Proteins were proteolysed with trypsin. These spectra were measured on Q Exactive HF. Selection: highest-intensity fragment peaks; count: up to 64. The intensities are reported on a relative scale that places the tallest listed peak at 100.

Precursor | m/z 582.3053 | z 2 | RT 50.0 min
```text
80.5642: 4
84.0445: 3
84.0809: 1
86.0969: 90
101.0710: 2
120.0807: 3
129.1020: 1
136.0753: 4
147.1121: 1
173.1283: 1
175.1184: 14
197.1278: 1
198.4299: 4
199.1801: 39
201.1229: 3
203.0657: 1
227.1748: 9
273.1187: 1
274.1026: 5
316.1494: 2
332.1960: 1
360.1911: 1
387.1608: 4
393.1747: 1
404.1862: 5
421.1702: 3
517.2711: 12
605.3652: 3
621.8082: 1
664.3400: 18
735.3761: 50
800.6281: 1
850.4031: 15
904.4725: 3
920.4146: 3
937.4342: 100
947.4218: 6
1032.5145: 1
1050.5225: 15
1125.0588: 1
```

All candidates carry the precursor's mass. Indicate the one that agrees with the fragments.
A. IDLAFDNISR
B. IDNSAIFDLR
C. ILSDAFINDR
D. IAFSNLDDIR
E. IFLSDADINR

Answer: C (ILSDAFINDR). Matched b and y ions per candidate: 2 for A, 3 for B, 9 for C, 3 for D and 3 for E.

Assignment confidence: firm, 99%
Assignments:
86.10 immonium L/I
120.08 immonium F
173.13 internal LS-CO
175.12 y1
199.18 a2
201.12 internal LS
203.07 internal SD
227.17 b2
273.12 y2-NH3
274.10 internal SDA
316.15 internal LSD
332.20 internal AFI
387.16 y3-NH3
404.19 y3
421.17 internal SDAF
517.27 y4
664.34 y5
735.38 y6
850.40 y7
920.41 y8-NH3
937.43 y8
1032.51 y9-H2O
1050.52 y9